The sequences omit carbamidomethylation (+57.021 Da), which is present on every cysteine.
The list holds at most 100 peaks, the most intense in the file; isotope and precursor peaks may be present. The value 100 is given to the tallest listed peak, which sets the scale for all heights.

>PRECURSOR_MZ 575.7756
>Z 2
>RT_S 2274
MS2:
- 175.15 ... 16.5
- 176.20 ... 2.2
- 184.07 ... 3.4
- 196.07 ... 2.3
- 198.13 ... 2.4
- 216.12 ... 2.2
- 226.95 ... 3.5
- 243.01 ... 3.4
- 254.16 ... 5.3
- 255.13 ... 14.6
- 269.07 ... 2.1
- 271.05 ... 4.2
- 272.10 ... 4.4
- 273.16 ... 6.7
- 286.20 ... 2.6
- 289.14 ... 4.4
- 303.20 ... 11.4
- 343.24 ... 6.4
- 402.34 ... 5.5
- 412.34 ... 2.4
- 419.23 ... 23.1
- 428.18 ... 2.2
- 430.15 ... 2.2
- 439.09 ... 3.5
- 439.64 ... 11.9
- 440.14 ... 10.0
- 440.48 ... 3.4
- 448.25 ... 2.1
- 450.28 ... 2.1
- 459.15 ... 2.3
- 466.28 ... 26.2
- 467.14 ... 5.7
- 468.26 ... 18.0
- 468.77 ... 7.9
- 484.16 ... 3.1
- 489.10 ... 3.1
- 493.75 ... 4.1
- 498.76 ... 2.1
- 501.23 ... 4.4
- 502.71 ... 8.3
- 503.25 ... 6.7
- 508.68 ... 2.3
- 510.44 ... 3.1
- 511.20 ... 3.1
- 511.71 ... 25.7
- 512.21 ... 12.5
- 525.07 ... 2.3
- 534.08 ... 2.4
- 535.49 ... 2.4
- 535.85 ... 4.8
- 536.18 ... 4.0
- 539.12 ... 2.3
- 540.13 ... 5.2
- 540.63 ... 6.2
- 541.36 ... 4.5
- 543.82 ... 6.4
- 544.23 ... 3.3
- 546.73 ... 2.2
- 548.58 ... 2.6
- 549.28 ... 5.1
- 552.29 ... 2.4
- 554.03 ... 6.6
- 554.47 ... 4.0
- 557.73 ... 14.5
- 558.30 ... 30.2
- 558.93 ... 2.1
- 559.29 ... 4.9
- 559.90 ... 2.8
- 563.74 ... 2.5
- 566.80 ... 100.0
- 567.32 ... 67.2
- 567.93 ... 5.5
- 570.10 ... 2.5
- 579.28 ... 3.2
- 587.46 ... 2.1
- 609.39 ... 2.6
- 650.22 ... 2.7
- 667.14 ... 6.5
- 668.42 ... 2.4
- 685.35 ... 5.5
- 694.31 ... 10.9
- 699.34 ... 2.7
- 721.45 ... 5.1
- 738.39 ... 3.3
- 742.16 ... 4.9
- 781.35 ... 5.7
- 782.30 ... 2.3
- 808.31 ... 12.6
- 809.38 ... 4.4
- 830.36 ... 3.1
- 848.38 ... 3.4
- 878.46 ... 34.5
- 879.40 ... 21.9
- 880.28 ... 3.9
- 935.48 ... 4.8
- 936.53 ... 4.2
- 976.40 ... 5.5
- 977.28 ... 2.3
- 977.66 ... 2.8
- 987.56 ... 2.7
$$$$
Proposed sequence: AGSGPSDLYQR
Estimated confidence: confident
Mods: none
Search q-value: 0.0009
Source protein: ACT domain-containing protein (AB1Y20_003357, A0AB34JAN3)
Location: 714-724
Precursor neutral mass: 1149.537 Da
Peak assignments:
m/z 175.15: y1
m/z 198.13: b3-H2O
m/z 216.12: b3
m/z 255.13: b4-H2O
m/z 273.16: b4
m/z 286.20: y2-NH3
m/z 303.20: y2
m/z 439.64: y7^2+
m/z 448.25: y3-H2O
m/z 466.28: y3
m/z 467.14: y3 isotope
m/z 468.26: y8^2+
m/z 511.71: y9^2+
m/z 566.80: parent-H2O^2+
m/z 579.28: y4
m/z 685.35: b8
m/z 694.31: y5
m/z 781.35: y6
m/z 782.30: y6 isotope
m/z 830.36: b9-H2O
m/z 848.38: b9
m/z 878.46: y7
m/z 879.40: y7 isotope
m/z 935.48: y8
m/z 976.40: b10
m/z 977.28: b10 isotope

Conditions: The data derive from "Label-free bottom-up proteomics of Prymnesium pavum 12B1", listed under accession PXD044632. The sample material stems from Prymnesium parvum. Sample conditions: strain: 12B1; material: lyophilized cell pellet; extract: tryptic peptides (urea/SDS lysate). Digestion of the proteins employed trypsin. The fragmentation method was CID, and the measurements were made on Orbitrap Fusion. Expect fragment mass errors of up to 0.5 m/z.